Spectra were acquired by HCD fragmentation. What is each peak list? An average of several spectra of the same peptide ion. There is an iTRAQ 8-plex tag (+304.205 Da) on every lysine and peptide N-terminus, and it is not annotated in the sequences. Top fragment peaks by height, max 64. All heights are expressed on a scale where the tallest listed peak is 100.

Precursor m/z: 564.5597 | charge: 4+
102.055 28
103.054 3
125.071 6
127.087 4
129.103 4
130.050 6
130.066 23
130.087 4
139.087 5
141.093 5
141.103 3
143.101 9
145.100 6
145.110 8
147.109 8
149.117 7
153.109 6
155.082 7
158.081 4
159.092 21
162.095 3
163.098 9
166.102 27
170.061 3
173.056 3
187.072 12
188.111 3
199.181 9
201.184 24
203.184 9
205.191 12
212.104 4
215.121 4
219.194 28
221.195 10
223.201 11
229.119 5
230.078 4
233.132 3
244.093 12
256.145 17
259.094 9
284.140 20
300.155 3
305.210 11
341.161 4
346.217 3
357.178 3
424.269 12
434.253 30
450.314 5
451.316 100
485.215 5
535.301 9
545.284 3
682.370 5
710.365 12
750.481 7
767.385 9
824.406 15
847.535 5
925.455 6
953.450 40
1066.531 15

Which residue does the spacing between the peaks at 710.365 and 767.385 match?
With a residue mass of 57.021, glycine (G) matches the gap of 57.020.

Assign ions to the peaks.
102.055 [immonium E], 159.092 [immonium W], 212.104 [int(GGP)], 230.078 [int(DGG)], 244.093 [int(GGE)], 300.155 [int(GEL)], 305.210 [intact tag], 341.161 [int(GPW)], 357.178 [int(GGEL)], 424.269 [y4^2], 434.253 [b1], 451.316 [y1], 535.301 [a2], 545.284 [b2-H2O], 682.370 [a3], 710.365 [b3], 750.481 [y3], 767.385 [b4], 824.406 [b5], 847.535 [y4], 925.455 [a6], 953.450 [b6], 1066.531 [b7]

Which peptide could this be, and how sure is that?
1) EEFGGELIDGGPWLK 99%